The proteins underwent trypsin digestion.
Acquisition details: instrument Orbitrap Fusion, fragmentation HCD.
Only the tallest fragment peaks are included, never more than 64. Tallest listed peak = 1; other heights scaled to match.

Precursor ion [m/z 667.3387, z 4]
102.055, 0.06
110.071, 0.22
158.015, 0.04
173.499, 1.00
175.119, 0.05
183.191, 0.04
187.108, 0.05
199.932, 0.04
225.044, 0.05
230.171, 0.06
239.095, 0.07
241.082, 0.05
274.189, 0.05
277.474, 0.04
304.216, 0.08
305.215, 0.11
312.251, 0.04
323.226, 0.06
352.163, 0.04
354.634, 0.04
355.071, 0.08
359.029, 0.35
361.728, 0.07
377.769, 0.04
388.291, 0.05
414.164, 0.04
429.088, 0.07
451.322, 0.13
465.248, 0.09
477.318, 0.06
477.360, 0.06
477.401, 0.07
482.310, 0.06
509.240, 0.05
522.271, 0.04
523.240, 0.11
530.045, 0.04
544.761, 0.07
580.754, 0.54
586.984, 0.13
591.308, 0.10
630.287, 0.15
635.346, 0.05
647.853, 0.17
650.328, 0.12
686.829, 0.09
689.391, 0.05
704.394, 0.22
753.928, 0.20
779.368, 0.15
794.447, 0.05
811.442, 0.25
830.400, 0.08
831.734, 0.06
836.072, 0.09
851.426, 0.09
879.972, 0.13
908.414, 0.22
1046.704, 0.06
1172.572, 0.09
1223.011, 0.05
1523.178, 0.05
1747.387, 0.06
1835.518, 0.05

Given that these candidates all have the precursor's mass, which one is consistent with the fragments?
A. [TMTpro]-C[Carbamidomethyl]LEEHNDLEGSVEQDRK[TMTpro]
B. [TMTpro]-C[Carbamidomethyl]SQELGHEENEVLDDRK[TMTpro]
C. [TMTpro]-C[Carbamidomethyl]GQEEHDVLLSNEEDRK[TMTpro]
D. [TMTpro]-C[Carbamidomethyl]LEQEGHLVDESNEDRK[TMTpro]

Option C.

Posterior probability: 0.99
Peak annotations: 102.055: E immonium; 110.071: H immonium; 304.216: y2 2+; 305.215: intact tag; 352.163: internal HDV; 361.728: y3 2+; 451.322: y1; 465.248: b1; 522.271: b2; 523.240: b6 2+; 580.754: b7 2+; 586.984: y12 3+; 591.308: y7 2+; 630.287: b8 2+; 647.853: y8 2+; 650.328: b3; 686.829: b9 2+; 704.394: y9 2+; 753.928: y10 2+; 779.368: b4; 811.442: y11 2+; 879.972: y12 2+; 908.414: b5